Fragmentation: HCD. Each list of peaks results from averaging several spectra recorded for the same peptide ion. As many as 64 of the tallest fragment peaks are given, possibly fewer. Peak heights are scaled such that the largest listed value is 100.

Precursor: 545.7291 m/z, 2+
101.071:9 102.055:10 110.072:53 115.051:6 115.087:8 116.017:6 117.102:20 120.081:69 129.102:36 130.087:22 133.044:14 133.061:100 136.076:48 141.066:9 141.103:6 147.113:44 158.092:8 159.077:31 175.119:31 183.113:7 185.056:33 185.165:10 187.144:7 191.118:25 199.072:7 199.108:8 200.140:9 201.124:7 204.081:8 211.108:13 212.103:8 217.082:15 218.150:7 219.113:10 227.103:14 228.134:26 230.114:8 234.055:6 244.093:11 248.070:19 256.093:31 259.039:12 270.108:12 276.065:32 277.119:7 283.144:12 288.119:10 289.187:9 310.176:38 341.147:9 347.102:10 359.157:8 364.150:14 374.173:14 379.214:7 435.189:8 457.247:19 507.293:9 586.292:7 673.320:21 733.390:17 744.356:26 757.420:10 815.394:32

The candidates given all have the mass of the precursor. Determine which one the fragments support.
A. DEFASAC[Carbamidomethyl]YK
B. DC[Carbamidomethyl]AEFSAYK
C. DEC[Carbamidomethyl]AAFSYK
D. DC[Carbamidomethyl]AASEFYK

D, namely DC[Carbamidomethyl]AASEFYK. Matches (b and y ions) = 2 for A, 6 for B, 2 for C and 9 for D.

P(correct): 99%
Peak labels: 102.055 [E immonium] | 120.081 [F immonium] | 129.102 [y1-H2O] | 130.087 [y1-NH3] | 133.044 [C(cam) immonium] | 136.076 [Y immonium] | 147.113 [y1] | 212.103 [internal AAS-H2O] | 230.114 [internal AAS] | 248.070 [a2] | 270.108 [internal ASE-H2O] | 276.065 [b2] | 288.119 [internal ASE] | 310.176 [y2] | 347.102 [b3] | 359.157 [internal AASE] | 364.150 [internal SEF] | 435.189 [internal ASEF] | 457.247 [y3] | 586.292 [y4] | 673.320 [y5] | 744.356 [y6] | 815.394 [y7]